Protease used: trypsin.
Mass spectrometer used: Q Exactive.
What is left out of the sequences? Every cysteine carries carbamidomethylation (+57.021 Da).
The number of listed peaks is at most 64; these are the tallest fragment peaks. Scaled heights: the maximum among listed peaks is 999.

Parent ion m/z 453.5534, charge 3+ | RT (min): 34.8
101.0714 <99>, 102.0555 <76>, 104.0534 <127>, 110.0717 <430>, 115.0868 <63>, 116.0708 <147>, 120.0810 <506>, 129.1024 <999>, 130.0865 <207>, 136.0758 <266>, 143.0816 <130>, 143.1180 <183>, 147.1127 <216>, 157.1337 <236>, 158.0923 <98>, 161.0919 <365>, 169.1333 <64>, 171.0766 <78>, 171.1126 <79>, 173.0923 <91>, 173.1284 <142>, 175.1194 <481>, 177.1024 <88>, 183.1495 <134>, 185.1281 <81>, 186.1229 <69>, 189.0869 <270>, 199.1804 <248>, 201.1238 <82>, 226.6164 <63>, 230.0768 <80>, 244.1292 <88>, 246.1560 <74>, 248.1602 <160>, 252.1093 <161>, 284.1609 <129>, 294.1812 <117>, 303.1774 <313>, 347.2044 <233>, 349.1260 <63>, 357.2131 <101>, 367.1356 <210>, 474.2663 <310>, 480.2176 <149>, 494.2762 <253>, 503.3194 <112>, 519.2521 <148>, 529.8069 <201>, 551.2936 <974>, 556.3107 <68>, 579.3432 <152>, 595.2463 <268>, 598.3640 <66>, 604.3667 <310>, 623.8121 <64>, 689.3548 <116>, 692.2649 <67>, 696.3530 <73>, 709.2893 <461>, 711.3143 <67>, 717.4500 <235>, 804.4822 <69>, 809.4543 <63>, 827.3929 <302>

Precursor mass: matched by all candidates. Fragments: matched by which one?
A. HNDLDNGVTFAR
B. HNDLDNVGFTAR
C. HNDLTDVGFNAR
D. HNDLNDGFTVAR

B, sequence HNDLDNVGFTAR.

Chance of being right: 99%
Fragment matches: imm(H) at 110.0717; imm(F) at 120.0810; y1-NH3+ at 158.0923; y1+ at 175.1194; y2+ at 246.1560; b2+ at 252.1093; y3+ at 347.2044; b3-H2O+ at 349.1260; b3+ at 367.1356; b4+ at 480.2176; y4+ at 494.2762; y5+ at 551.2936; b5+ at 595.2463; b6-NH3+ at 692.2649; b6+ at 709.2893